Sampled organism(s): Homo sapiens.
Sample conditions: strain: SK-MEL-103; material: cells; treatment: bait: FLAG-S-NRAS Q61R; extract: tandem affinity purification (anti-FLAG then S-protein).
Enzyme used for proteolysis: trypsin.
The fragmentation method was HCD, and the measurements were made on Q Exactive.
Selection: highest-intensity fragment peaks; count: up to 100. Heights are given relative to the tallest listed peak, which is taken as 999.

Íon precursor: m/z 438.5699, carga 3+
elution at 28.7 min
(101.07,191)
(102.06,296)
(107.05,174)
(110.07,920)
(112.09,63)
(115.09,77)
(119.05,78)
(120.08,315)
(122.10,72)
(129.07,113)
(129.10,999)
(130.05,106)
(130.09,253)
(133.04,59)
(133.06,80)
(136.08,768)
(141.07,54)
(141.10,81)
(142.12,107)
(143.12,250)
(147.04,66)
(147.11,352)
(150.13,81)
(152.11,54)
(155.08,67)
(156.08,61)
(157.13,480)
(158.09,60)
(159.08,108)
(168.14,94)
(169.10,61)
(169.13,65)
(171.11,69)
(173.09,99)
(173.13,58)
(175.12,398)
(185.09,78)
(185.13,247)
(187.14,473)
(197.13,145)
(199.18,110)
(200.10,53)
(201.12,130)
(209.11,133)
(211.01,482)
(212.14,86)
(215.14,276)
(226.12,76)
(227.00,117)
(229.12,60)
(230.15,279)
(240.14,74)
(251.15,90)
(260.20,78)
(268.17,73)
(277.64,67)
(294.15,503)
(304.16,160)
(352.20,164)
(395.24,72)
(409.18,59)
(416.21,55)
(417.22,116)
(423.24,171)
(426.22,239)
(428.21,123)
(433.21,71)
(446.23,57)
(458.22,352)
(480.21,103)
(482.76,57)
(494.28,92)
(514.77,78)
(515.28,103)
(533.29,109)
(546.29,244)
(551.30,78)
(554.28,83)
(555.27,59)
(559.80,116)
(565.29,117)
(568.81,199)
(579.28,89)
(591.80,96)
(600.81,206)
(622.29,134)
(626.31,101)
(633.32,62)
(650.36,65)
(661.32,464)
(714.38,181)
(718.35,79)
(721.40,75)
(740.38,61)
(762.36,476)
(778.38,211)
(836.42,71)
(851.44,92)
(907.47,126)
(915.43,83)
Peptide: IATLHAQVADM[Oxidation]K
Certainty: high
Modified residues: oxidation on M11
Formula: C56H96N16O18S
Calculated mass: 1312.6809 Da
Explained intensity: 43%
Bond coverage: 10 of 11
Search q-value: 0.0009
Taxon: Homo sapiens
Observed mass: 1312.688 Da
Termini: one end was not made by the enzyme
Residues the ladder does not order: A6-Q7
What each peak is: Q immonium = 101.07; H immonium = 110.07; y1-H2O = 129.10; y1-NH3 = 130.09; y1 = 147.11; a2 = 157.13; b2 = 185.13; y2-CH4SO = 230.15; b3-H2O = 268.17; y2 = 294.15; int TLH = 352.20; y3 = 409.18; y4-CH4SO = 416.21; int ATLH = 423.24; y8-CH4SO^2 = 426.22; y8^2 = 458.22; y4 = 480.21; y9-CH4SO^2 = 482.76; y9^2 = 514.77; y5-CH4SO = 515.28; y10-CH4SO^2 = 533.29; y10^2 = 565.29; y11-CH4SO^2 = 568.81; y5 = 579.28; y11-H2O^2 = 591.80; y11^2 = 600.81; y7-CH4SO = 714.38; y7 = 778.38; y8-CH4SO = 851.44; y8 = 915.43